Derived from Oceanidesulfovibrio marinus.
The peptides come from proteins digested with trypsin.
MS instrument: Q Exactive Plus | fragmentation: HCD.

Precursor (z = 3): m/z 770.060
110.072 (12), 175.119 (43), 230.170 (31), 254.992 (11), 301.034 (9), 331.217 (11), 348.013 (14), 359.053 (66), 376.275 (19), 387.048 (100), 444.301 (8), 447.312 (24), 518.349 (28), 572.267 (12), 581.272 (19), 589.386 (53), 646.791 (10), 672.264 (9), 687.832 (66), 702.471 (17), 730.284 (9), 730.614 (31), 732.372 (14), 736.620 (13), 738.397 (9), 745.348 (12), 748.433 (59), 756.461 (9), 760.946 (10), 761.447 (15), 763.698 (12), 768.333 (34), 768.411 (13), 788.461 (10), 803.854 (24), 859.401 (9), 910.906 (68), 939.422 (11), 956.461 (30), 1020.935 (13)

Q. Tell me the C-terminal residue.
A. K, that is, lysine.

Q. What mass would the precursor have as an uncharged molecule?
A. From (m/z − 1.00728) × 3 we get 2307.158 Da.

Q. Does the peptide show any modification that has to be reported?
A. Yes. Mods: a TMT 6/10/11-plex tag on the N-terminus and a TMT 6/10/11-plex tag on K17.

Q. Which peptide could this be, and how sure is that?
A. [TMT6plex]-FNEHTSSEMQDAIAAAK[TMT6plex]
Reliability: high

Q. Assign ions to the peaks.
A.
110.072 Imm-H
230.170 tag ion
376.275 y1
447.312 y2
518.349 y3
572.267 b8-H2O^2
581.272 b8^2
589.386 y4
646.791 b9^2
702.471 y5
768.333 b11^2
803.854 b12^2